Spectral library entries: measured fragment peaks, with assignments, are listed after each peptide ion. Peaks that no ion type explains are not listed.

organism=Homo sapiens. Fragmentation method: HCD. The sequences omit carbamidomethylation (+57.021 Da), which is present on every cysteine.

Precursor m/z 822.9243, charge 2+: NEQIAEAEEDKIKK
```
129.102 : 21 y1-H2O
147.113 : 12 y1
201.087 : 4 internal AE
214.154 : 4 internal QI-CO
216.098 : 14 a2
226.082 : 5 b2-H2O
242.149 : 6 internal QI
244.093 : 30 b2
275.208 : 10 y2
355.126 : 19 b3-NH3
372.151 : 88 b3
485.236 : 23 b4
516.386 : 17 y4
556.270 : 6 b5
692.371 : 5 y12-H2O 2+
692.872 : 21 y12-NH3 2+
701.378 : 6 y12 2+
760.452 : 5 y6
813.918 : 5 parent-H2O 2+
814.419 : 23 parent-NH3 2+
889.498 : 14 y7
960.534 : 31 y8
1089.577 : 28 y9
1142.612 : 5 y10-H2O
1160.616 : 100 y10
1273.698 : 29 y11
1370.641 : 4 b12
1401.758 : 4 y12
```
Posterior probability: 99%

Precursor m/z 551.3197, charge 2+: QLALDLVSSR
```
175.120 : 25 y1
214.156 : 40 a2
224.140 : 27 b2-H2O
242.152 : 15 b2
295.178 : 16 b3-H2O
300.157 : 18 internal ALD
313.189 : 15 b3
349.185 : 36 y3
448.253 : 33 y4
524.277 : 17 b5-NH3
542.315 : 89 parent-H2O 2+
561.340 : 71 y5
676.365 : 93 y6
789.449 : 47 y7
860.489 : 100 y8
```
Posterior probability: 99%

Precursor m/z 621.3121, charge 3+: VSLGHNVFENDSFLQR
```
101.071 : 11 immonium Q
102.055 : 14 immonium E
110.071 : 29 immonium H
120.081 : 100 immonium F
159.113 : 14 a2
175.119 : 33 y1
187.108 : 14 b2
242.149 : 13 internal LQ
286.151 : 9 y2-NH3
303.177 : 13 y2
416.261 : 25 y3
563.331 : 27 y4
608.314 : 23 b6
650.361 : 44 y5
707.383 : 19 b7
765.388 : 17 y6
862.413 : 9 y7-NH3
879.431 : 24 y7
991.456 : 9 y8-NH3
1008.474 : 13 y8
1155.539 : 13 y9
```
Posterior probability: 99%

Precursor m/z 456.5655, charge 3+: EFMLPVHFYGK
```
102.055 : 11 a1
104.053 : 86 immonium M
110.072 : 20 immonium H
120.081 : 66 immonium F
129.102 : 16 y1-H2O
130.086 : 9 y1-NH3
147.113 : 9 y1
169.134 : 50 internal PV-CO
197.128 : 21 internal PV
204.134 : 17 y2
217.137 : 66 internal ML-CO
245.132 : 9 internal ML
249.123 : 31 a2
259.107 : 8 b2-H2O
285.134 : 16 internal HF
326.166 : 26 y5 2+
334.187 : 15 internal PVH
367.196 : 18 y3
375.699 : 8 y6 2+
390.147 : 22 b3-H2O
424.226 : 100 y7 2+
480.768 : 18 y8 2+
514.266 : 27 y4
644.320 : 7 internal PVHFY
651.324 : 56 y5
750.392 : 20 y6
847.445 : 43 y7
```
Posterior probability: 99%